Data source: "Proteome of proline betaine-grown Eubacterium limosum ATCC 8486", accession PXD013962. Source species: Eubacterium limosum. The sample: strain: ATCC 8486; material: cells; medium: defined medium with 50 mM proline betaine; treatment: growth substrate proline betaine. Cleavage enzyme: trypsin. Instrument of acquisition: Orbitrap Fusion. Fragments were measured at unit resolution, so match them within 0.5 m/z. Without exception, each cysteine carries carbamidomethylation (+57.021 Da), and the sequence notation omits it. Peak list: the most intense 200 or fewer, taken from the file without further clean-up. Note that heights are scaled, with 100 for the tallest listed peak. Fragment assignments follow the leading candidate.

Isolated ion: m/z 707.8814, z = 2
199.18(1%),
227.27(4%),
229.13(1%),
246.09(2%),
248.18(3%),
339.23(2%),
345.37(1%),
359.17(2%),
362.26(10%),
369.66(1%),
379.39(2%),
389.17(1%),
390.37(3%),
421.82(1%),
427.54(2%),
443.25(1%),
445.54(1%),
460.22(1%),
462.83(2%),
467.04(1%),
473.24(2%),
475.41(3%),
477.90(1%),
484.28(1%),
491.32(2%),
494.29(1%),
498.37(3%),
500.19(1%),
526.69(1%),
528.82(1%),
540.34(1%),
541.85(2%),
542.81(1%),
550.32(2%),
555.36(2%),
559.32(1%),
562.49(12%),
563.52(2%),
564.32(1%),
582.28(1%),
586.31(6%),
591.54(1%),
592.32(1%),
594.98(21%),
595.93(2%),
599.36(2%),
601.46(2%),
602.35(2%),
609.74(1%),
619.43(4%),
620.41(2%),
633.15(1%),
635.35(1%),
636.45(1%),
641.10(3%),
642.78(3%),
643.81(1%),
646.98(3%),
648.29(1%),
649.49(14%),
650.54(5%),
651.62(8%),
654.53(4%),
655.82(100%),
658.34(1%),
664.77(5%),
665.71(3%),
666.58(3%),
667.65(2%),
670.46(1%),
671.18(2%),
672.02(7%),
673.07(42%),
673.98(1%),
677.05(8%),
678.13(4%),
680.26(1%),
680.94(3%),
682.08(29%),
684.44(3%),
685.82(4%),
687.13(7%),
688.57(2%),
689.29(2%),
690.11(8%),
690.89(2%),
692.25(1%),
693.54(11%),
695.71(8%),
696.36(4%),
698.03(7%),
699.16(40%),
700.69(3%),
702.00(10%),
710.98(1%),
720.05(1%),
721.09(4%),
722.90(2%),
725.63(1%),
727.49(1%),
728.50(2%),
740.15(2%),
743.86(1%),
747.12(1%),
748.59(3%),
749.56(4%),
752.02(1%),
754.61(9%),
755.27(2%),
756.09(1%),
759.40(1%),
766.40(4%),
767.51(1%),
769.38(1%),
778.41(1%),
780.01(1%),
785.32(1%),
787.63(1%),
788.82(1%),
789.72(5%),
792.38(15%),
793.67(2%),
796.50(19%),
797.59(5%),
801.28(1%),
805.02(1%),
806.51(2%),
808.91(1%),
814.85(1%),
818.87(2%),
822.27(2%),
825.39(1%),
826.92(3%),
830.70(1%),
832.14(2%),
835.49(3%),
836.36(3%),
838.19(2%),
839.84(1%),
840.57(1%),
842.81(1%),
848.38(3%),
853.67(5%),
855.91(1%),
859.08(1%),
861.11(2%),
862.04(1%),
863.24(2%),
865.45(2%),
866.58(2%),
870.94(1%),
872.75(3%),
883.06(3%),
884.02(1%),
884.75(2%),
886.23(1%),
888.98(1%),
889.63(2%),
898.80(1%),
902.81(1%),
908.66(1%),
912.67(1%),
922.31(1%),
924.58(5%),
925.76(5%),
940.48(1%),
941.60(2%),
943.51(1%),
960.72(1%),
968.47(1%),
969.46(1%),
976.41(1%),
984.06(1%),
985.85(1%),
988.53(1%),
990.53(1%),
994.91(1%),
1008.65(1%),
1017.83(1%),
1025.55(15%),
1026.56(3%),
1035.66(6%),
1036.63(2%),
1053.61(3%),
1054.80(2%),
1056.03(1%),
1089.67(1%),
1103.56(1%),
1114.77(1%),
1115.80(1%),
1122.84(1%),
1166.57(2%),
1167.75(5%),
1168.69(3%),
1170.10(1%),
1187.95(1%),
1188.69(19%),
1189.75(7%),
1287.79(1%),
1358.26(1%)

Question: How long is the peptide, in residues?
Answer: 12 residues.

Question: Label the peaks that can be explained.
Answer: 248.18 y2; 362.26 y3; 475.41 y4; 562.49 y5; 649.49 y6; 796.50 y7; 924.58 y8; 1025.55 y9; 1188.69 y10; 594.98 y10^2; 227.27 b2; 390.37 b3; 491.32 b4; 619.43 b5; 766.40 b6; 853.67 b7; 1053.61 b9; 1167.75 b10; 601.46 b5-H2O; 749.56 b6-NH3; 835.49 b7-H2O; 1035.66 b9-H2O; 699.16 prec-H2O^2; 563.52 y5 isotope; 620.41 b5 isotope; 650.54 y6 isotope; 767.51 b6 isotope; 797.59 y7 isotope; 1026.56 y9 isotope; 1054.80 b9 isotope; 1168.69 b10 isotope; 1189.75 y10 isotope

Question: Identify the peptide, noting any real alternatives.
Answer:
1) ILYTQFSSINTK (prob. 99%)

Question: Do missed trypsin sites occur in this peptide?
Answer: Zero.

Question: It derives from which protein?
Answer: TolB protein (B2M23_14080, A0AAC9QVQ4), residues 303 to 314; the same sequence is also encoded elsewhere (other genes: 2).